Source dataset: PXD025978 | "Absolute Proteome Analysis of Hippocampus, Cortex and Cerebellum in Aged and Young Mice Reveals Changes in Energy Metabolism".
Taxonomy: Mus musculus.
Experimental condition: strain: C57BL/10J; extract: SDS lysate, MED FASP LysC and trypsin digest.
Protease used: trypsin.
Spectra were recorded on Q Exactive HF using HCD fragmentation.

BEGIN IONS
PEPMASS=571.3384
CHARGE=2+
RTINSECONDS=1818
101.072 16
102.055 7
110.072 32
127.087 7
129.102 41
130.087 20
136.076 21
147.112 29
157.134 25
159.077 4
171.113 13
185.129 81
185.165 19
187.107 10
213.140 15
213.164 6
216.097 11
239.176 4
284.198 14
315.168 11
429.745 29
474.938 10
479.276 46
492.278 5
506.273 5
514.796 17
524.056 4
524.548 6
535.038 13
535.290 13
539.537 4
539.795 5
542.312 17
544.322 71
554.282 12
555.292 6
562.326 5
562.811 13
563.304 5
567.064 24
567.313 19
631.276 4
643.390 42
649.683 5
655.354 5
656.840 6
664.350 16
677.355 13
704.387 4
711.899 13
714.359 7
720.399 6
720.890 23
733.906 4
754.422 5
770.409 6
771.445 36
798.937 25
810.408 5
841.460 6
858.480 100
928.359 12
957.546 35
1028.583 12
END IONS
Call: LAVSQVPRSGK - firm, 99%
PTMs: none | Theoretical neutral mass: 1140.6615 Da | Precursor mass error: +0.6 ppm | Observed mass: 1140.662 Da | Stretches of unproven order: P7-G10
Peak annotations:
858.480: y8
185.129: b2
544.322: y5
479.276: y9++
643.390: y6
129.102: y1-H2O
771.445: y7
957.546: y9
147.112: y1
429.745: y8++
157.134: a2
130.087: y1-NH3
514.796: y10++
101.072: immonium Q
284.198: b3
171.113: internal-AV
1028.583: y10
216.097: internal-SQ
315.168: internal-VSQ
187.107: y2-NH3
841.460: y8-NH3
754.422: y7-NH3
562.326: p-H2O++